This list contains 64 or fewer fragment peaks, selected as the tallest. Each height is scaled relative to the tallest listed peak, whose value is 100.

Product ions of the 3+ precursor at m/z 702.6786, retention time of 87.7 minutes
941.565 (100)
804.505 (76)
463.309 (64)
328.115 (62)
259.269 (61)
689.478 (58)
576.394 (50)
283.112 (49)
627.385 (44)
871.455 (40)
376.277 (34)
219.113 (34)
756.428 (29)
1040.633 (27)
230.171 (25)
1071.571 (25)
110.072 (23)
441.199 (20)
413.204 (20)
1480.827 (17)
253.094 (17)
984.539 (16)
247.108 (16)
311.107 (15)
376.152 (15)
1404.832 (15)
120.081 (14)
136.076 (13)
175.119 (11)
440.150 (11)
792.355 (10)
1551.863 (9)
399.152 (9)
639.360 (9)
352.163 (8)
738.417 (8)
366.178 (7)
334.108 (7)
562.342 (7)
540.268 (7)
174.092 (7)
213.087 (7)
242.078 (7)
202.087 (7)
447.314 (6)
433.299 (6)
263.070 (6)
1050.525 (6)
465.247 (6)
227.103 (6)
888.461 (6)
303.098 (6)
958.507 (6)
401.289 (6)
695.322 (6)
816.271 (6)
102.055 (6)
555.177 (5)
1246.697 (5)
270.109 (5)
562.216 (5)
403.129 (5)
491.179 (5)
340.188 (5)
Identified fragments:
- y1 +K(tmt), 376.277
- y2 +S, 463.309
- y3 +L, 576.394
- y4 +L, 689.478
- y5 +D, 804.505
- y6 +H, 941.565
- y7 +V, 1040.633
- y11, 1480.827
- y12 +A, 1551.863
- b2 +M(ox)Y, 311.107
- b3 +E, 440.150
- b4 +D, 555.177
- b2-CH4SO, 247.108
- b3-CH4SO, 376.152
- b4-CH4SO, 491.179
- b5-CH4SO, 562.216
- a2, 283.112
- PD internal, 213.087
- HD internal, 253.094
- PDD internal, 328.115
- VHD internal, 352.163
- HDL internal, 366.178
- DAPD internal, 399.152
- PDDI internal, 441.199
- DIVH internal, 465.247
- PDDIV internal, 540.268
- immonium E, 102.055
- immonium H, 110.072
- immonium Y, 136.076
- intact tag, 230.171
Assignment: M(ox)YEDAPDDIVHDLLSK(tmt), probability 99%
Modifications: oxidation on M1 and a TMT 6/10/11-plex tag on K16 | Elemental formula: C89[13C]4H145N20[15N]O32S | Error: -2.4 ppm | Intensity explained: 63% | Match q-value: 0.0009 | From protein: Uncharacterized zinc protease YmxG (ymxG, Q04805) | Protein positions: 129-144 | Organism: Bacillus subtilis | Precursor neutral mass: 2105.014 Da | Order taken from the database: M1-Y2, P6-I9

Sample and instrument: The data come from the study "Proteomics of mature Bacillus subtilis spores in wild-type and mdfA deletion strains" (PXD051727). Taxonomy: Bacillus subtilis PY79. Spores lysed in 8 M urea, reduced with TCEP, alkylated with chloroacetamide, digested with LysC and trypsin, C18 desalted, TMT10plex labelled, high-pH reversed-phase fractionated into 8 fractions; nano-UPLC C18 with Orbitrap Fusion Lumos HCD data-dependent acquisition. Experimental condition: strain: PY79; material: mature spores; extract: high pH reversed-phase peptide fraction; fraction: 1. Digested with trypsin.